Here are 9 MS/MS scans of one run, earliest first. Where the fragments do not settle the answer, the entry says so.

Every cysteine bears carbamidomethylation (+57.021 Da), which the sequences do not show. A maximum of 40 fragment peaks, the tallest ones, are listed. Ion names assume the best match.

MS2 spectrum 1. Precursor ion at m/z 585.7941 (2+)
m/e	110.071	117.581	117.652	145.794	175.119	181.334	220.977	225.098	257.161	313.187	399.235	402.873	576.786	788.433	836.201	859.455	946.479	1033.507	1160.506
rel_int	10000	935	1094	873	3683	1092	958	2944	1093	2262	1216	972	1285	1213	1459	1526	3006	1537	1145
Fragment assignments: 175.12: y1 +R, 788.43: y8, 859.46: y9 +A, 946.48: y10 +S, 1033.51: y11 +S, 225.10: b2 +HS, 576.79: precursor-H2O++, 110.07: immonium H
Best candidate: HSSAGAAETLAR 0.90
Protein: Aspartate carbamoyltransferase (pyrB, A0A0K2GFI1)
Order not shown by the fragments: G5-A11

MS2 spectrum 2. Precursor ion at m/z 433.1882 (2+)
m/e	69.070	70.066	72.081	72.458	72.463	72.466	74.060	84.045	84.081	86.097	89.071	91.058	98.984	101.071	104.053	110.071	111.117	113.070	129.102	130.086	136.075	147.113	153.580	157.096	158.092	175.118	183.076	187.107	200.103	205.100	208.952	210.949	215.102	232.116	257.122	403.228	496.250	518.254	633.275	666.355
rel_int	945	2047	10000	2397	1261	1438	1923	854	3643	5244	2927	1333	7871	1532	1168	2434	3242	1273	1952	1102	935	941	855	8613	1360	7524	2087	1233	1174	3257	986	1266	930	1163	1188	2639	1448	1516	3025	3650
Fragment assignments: 175.12: y1 +R, 403.23: y3 +LD, 518.25: y4 +D, 633.28: y5 +D, 158.09: y1-NH3, 74.06: a1, 205.10: a2, 86.10: immonium L/I, 104.05: immonium M
Best candidate: TMDDLDR 0.98
Protein: Farnesyl-diphosphate farnesyltransferase (NITMOv2_1134, A0A0K2G9E9)
Order not shown by the fragments: T1-M2, L5-D6

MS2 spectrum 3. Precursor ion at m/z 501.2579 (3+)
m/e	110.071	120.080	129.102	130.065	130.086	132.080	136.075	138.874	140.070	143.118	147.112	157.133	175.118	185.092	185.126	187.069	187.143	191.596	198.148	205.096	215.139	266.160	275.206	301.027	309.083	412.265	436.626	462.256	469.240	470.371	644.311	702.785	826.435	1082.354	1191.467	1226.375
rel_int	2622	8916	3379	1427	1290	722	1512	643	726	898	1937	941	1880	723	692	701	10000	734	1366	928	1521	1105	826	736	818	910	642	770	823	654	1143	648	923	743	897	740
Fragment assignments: 147.11: y1 +K, 275.21: y2 +K, 412.27: y3 +H, 826.44: y7, 644.31: y11++, 215.14: b2 +TL, 129.10: y1-H2O, 130.09: y1-NH3, 469.24: y8-NH3++, 187.14: a2, 157.13: int. AI-CO, 185.13: int. AI, 187.07: int. GE, 205.10: int. FG, 266.16: int. HK, 110.07: immonium H, 120.08: immonium F
Best candidate: TLFGEQDDAIHKK 0.90
Protein: Triosephosphate isomerase (tpiA, A0A0K2G987)
Order not shown by the fragments: T1-L2, F3-Q6, D7-I10

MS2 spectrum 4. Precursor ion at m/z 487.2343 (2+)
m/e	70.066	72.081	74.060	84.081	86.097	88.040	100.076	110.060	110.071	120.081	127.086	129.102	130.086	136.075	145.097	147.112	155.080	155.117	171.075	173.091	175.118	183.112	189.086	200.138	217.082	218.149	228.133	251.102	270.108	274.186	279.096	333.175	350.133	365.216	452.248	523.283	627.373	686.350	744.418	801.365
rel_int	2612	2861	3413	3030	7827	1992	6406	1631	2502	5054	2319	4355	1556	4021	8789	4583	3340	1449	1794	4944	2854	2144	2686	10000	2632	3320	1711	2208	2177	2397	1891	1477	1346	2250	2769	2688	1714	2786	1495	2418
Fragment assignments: 147.11: y1 +K, 218.15: y2 +A, 365.22: y3 +F, 452.25: y4 +S, 523.28: y5 +A, 686.35: y6 +Y, 801.37: y7 +D, 173.09: b2 +AT, 129.10: y1-H2O, 130.09: y1-NH3, 200.14: y2-H2O, 155.08: b2-H2O, 270.11: b3-H2O, 145.10: a2, 350.13: int. DYA, 74.06: immonium T, 84.08: immonium K-NH3, 88.04: immonium D, 120.08: immonium F, 136.08: immonium Y
Best candidate: ATDYASFAK 0.99
Protein: Methylthioribose-1-phosphate isomerase (mtnA, A0A0K2GCA0)
Order not shown by the fragments: A1-T2

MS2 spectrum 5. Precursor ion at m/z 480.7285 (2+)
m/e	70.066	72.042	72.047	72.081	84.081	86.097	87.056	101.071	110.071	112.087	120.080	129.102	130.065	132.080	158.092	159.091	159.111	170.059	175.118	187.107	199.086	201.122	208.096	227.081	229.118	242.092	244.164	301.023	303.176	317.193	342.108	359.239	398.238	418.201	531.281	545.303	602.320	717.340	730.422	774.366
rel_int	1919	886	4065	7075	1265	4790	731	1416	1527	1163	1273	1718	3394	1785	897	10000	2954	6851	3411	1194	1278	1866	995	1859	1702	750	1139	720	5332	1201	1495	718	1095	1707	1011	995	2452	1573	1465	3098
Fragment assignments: 175.12: y1 +R, 303.18: y3 +GA, 418.20: y4 +D, 531.28: y5 +L, 602.32: y6 +A, 717.34: y7 +D, 774.37: y8 +G, 158.09: y1-NH3, 86.10: immonium L/I, 112.09: immonium R-NH3, 159.09: immonium W
Best candidate: WGDALDGAR 0.99
Protein: Uncharacterized protein (NITMOv2_0503, A0A0K2G7W3)
Order not shown by the fragments: G7-A8

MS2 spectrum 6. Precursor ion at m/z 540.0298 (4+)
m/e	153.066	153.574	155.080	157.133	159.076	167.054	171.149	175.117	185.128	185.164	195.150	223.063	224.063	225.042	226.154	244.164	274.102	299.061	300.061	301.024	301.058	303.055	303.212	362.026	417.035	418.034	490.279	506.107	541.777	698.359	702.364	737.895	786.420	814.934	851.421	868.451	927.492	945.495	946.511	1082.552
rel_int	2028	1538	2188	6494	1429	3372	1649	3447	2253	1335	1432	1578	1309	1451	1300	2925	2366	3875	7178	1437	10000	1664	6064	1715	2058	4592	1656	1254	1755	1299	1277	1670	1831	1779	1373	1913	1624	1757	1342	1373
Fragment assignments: 175.12: y1 +R, 303.21: y2 +K, 945.50: y8, 1082.55: y9 +H, 541.78: y9++, 702.36: y12++ +LAH, 737.90: y13++ +A, 786.42: y14++ +P, 814.93: y15++ +G, 185.13: b2 +AL, 927.49: y8-H2O, 157.13: a2, 274.10: int. TGD
Best candidate: ALTGDAGPALAHHGVELEDKR 0.90
Protein: Putative Trehalose-phosphatase (NITMOv2_2495, A0A0K2GD95)
Order not shown by the fragments: A1-L2, T3-A6, L10-H12, G14-D19

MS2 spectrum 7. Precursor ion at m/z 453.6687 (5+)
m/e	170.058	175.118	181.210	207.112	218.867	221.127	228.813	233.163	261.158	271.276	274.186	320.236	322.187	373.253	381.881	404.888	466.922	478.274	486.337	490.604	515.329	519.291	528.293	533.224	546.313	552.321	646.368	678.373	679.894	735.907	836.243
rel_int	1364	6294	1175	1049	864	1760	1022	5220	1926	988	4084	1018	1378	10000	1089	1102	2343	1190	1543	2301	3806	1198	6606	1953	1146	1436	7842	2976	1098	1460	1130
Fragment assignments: 175.12: y1 +R, 274.19: y2 +V, 373.25: y3 +V, 486.34: y4 +L, 322.19: b3 +IAH, 478.27: b5 +GV, 678.37: b13++, 528.29: b15+++ +IN
Best candidate: IAHGVIEAAKEVHINVPLVVR 0.90
Protein: Succinate--CoA ligase [ADP-forming] subunit beta (sucC, A0A0K2G945)
Order not shown by the fragments: I1-H3, G4-V5, I6-H13, I14-N15, V16-P17

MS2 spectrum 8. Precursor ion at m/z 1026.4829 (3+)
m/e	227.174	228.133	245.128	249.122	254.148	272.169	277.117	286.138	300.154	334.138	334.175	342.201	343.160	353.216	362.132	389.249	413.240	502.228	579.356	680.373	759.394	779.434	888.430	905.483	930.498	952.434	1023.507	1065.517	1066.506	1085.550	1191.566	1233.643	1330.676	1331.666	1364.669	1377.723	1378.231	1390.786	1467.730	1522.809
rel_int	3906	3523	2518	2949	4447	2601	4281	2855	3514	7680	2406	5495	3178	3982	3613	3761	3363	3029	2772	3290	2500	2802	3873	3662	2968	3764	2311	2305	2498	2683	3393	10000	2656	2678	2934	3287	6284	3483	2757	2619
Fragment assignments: 389.25: y3 +TLR, 952.43: y8, 1065.52: y9 +I, 334.18: b3 +SVF, 1330.68: y12-CH4SO, 502.23: b5-H2O
Best candidate: SVFEGLWQTSYFTHSELIEM(+15.99)ATDTLR 0.60

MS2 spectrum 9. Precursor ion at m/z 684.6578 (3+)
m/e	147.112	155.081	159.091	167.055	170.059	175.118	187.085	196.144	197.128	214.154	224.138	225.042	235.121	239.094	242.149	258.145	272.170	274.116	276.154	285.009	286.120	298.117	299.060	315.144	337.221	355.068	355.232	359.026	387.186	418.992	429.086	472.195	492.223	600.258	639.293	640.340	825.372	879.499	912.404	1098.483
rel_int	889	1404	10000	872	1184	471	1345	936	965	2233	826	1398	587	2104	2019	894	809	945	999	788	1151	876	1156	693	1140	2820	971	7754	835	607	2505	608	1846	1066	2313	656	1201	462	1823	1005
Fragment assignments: 147.11: y1 +K, 276.15: y2 +E, 492.22: y4 +SE, 639.29: y5 +F, 825.37: y6 +W, 912.40: y7 +S, 1098.48: y8 +W, 242.15: b2 +QI, 355.23: b3 +L, 640.34: b6 +PGM, 258.15: y2-H2O, 387.19: y3-H2O, 224.14: b2-H2O, 337.22: b3-H2O, 214.15: a2, 155.08: int. PG, 274.12: int. WS, 286.12: int. PGM, 315.14: int. WQ, 472.20: int. PGMW, 600.26: int. PGMWQ, 159.09: immonium W
Best candidate: QILPGMWQWSWFSEEK 0.99
Protein: Metallo-beta-lactamase domain-containing protein (NITMOv2_1319, A0A0K2GAX6)
Order not shown by the fragments: Q1-I2, P4-M6, W7-Q8, S13-E14

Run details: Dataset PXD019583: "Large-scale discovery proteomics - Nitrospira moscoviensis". Species: Nitrospira moscoviensis. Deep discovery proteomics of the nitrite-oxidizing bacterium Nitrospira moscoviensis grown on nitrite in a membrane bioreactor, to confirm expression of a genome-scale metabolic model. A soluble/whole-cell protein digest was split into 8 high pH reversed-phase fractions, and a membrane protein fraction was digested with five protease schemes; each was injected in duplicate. Recorded for this sample: run type: fraction series; strain: M-1; genome: NZ_CP011801.1; material: cells; medium: NOB mineral salts medium with nitrite; setting: membrane bioreactor, steady state; extract: soluble protein fraction, high pH reversed-phase fractionated; fraction: high pH fraction 8. enzyme=trypsin. Tandem mass spectra were obtained on Q Exactive.